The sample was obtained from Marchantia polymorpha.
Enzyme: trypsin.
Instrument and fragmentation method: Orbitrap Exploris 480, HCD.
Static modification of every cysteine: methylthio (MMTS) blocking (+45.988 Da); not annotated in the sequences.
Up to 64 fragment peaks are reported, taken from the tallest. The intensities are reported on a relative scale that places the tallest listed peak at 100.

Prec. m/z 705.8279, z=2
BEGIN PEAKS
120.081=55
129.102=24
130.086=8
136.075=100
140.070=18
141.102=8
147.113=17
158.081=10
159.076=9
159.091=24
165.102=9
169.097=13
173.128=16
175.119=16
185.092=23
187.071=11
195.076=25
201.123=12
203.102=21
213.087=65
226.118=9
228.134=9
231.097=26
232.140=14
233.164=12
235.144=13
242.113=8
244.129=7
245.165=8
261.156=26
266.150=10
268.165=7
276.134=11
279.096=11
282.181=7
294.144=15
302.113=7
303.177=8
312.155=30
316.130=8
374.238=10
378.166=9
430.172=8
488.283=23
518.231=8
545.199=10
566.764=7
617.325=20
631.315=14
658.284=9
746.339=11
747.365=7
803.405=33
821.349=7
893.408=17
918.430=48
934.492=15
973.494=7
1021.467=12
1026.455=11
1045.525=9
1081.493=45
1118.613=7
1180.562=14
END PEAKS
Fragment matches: 136.075 -> imm Y, 213.087 -> b2-H2O, 918.430 -> y7, 1081.493 -> y8, 803.405 -> y6, 312.155 -> b3-H2O, 231.097 -> b2, 261.156 -> y2, 129.102 -> y1-H2O, 159.091 -> imm W, 488.283 -> y4, 203.102 -> a2, 617.325 -> y5, 147.113 -> y1, 173.128 -> internal TV-CO, 1180.562 -> y9, 201.123 -> internal TV, 279.096 -> internal YD, 545.199 -> internal DWEN, 374.238 -> y3, 228.134 -> internal NL, 378.166 -> internal VYD, 130.086 -> y1-NH3, 430.172 -> internal WEN, 316.130 -> internal WE, 244.129 -> y2-NH3, 302.113 -> internal DW
Top hit: ETVYDWENLNK [almost certain]
Mods: none | Elemental formula: C63H91N15O22 | Monoisotopic mass: 1409.6463 Da | Error: -3.6 ppm | Protein match: Endoplasmin homolog (AXG93_4324s1130, A0A176VZX9) | Taxon: Marchantia polymorpha